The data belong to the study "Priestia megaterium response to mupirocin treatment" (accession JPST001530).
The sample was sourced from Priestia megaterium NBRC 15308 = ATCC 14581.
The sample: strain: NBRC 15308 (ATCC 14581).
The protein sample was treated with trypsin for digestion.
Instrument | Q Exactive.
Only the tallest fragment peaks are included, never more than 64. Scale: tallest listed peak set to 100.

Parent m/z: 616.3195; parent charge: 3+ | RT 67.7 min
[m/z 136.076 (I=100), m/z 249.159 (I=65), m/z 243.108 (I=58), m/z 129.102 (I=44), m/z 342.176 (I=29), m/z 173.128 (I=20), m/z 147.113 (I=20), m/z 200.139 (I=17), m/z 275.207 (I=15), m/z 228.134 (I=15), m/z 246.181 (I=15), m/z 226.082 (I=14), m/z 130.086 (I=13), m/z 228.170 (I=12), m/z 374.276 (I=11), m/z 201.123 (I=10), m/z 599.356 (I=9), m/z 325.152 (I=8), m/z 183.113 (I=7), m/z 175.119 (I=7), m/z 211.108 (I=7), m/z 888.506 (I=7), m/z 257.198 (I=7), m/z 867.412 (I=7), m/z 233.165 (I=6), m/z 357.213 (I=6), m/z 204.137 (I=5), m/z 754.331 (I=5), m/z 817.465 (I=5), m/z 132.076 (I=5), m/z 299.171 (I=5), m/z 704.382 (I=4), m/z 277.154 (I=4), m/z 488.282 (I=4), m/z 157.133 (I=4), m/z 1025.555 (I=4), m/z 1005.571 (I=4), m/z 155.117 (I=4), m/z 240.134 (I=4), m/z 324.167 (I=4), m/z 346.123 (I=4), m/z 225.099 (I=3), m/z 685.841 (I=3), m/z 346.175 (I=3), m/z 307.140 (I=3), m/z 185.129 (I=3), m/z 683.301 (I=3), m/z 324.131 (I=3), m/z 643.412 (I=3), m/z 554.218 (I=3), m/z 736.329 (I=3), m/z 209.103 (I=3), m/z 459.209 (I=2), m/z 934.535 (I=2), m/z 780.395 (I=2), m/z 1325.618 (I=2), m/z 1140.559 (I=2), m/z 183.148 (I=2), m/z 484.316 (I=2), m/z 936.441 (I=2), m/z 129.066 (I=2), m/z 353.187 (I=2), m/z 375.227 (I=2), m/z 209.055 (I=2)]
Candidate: YISLTEDHALSLEEVK, almost certain, 99%
Modified residues: none
Cleavages seen: 9 of 15
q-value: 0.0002
Organism: Priestia megaterium
Neutral mass: 1845.937 Da
Order taken from the database: Y1-I2, S3-L4, T5-D7, S11-E13
Fragment annotation:
  136.08 immonium Y
  249.16 a2
  129.10 y1-H2O
  147.11 y1
  246.18 y2
  130.09 y1-NH3
  228.17 y2-H2O
  888.51 y8
  357.21 y3-H2O
  817.47 y7
  704.38 y6
  277.15 b2
  1025.56 y9
  346.12 internal TED
  685.84 y12++
  346.18 b3-H2O
  324.13 internal DHA
  459.21 internal LTED
  375.23 y3
Probably co-isolated: NLAYQAAQILK/2 at m/z 616.85, with b2 228.13, b3 299.17, y6 643.41, y8 934.54, y9 1005.57